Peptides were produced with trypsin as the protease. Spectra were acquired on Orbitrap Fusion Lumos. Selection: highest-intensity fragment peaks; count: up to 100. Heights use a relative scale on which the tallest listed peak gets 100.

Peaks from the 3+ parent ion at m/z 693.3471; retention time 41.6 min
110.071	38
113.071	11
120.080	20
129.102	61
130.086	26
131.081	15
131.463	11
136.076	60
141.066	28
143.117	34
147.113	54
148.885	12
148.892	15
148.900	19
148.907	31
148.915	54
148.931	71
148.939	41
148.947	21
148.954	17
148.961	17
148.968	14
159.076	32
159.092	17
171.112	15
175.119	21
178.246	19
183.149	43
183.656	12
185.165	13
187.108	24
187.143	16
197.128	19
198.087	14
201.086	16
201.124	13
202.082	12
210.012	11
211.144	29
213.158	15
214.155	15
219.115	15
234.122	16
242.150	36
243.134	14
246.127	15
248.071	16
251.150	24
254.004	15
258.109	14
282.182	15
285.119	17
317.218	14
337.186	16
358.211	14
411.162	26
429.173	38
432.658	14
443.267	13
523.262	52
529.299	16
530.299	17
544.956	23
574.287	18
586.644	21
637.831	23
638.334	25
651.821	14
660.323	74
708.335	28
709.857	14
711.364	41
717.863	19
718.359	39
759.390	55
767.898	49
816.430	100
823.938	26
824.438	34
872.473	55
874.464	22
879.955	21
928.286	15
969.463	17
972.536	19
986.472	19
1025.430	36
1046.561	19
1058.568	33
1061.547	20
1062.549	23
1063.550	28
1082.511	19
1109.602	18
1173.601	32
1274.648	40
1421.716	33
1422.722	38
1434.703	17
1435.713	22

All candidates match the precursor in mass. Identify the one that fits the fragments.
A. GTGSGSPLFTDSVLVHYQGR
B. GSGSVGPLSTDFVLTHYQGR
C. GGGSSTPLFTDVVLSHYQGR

Select A (GTGSGSPLFTDSVLVHYQGR). Count of matched b and y ions: 14 for A, 5 for B and 11 for C.

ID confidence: firm
Ion assignments: immonium H = 110.071; immonium F = 120.080; a2 = 131.081; immonium Y = 136.076; b2-18 = 141.066; b2 = 159.076; y1 = 175.119; b3-18 = 198.087; int(GSG) = 202.082; b4-18 = 285.119; int(PLF) = 358.211; b6-18 = 429.173; y4 = 523.262; int(PLFTD) = 574.287; y11^2+ = 637.831; y11^2+ M+1 = 638.334; y5 = 660.323; y12^2+ = 711.364; y6 = 759.390; y13^2+ = 767.898; y14^2+ = 816.430; y7 = 872.473; y9 = 1058.568; y10 = 1173.601; y11 = 1274.648; y12 = 1421.716; y12 M+1 = 1422.722